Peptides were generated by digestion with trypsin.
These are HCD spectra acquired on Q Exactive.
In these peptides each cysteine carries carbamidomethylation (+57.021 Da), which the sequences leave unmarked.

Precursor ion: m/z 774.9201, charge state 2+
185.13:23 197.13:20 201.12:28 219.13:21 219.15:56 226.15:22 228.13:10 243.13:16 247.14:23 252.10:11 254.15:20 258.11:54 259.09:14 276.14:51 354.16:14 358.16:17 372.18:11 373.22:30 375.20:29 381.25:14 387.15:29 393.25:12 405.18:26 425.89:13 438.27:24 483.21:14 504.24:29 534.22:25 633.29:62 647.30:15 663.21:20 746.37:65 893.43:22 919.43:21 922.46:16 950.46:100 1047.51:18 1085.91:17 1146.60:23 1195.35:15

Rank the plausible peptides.
VFQEEIFGPVLAVT (very high, 99%)

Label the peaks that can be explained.
950.46 -> b8 | 746.37 -> b6 | 633.29 -> b5 | 219.15 -> a2 | 258.11 -> internal-QE | 276.14 -> internal-FQ | 387.15 -> internal-QEE | 504.24 -> b4 | 375.20 -> b3 | 201.12 -> y2-H2O | 405.18 -> internal-FQE | 534.22 -> internal-FQEE | 247.14 -> b2 | 185.13 -> internal-LA | 1146.60 -> b10 | 893.43 -> b7 | 219.13 -> y2 | 254.15 -> internal-GPV | 197.13 -> internal-PV | 1047.51 -> b9 | 922.46 -> a8 | 243.13 -> internal-EI | 381.25 -> internal-PVLA | 259.09 -> internal-EE

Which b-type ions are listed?
b2, b3, b4, b5, b6, b7, b8, b9 and b10.

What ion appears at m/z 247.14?
What appears at m/z 247.14 is b2, namely the first 2 residues (VF), charge 1+.

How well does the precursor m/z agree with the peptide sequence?
With a calculated m/z of 774.9190, the error comes to +1.4 ppm.